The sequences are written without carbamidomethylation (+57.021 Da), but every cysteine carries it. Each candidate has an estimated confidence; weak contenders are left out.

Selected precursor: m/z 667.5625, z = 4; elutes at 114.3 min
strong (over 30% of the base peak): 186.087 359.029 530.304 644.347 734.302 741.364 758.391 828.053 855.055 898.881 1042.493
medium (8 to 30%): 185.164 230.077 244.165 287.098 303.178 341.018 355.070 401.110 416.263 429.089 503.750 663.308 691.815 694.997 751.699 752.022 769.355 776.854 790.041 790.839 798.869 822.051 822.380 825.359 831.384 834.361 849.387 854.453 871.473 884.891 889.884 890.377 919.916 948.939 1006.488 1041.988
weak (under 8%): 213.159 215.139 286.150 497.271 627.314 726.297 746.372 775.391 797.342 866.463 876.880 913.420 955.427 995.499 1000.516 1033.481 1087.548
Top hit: NANDGISVAQTTEGALSEINNNLQR, carrying a calcium ion in place of two protons (+37.947 Da) at an undetermined site
Confidence in the match: 90%
Protein: Flagellin (fliC, P04949)
Explained peaks:
m/z 186.087: b2
m/z 286.150: y2-17
m/z 287.098: internal NDG
m/z 303.178: y2
m/z 416.263: y3
m/z 530.304: y4
m/z 627.314: y5-17
m/z 644.347: y5
m/z 663.308: parent-17(4+)
m/z 741.364: y6-17
m/z 758.391: y6
m/z 798.869: y14(2+)
m/z 849.387: y15(2+)
m/z 854.453: y7-17
m/z 871.473: y7
m/z 913.420: y16(2+)
m/z 948.939: y17(2+)
m/z 1000.516: y8
m/z 1033.481: y19-17(2+)
m/z 1041.988: y19(2+)
m/z 1042.493: y19(2+) 13C
m/z 1087.548: y9

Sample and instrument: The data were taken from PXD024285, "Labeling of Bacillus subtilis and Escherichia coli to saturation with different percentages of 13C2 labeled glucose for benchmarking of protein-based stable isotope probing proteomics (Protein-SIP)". Species listed for the study: Escherichia coli and Bacillus subtilis subsp. subtilis 6051-HGW. The sample: strain: K12; material: cells; medium: M9 minimal medium with glucose; treatment: glucose-2-13C labeling; dose: 0% 13C2 glucose (natural abundance). Protease for the digest: trypsin. Precursors were fragmented using HCD; instrument: Q Exactive Plus.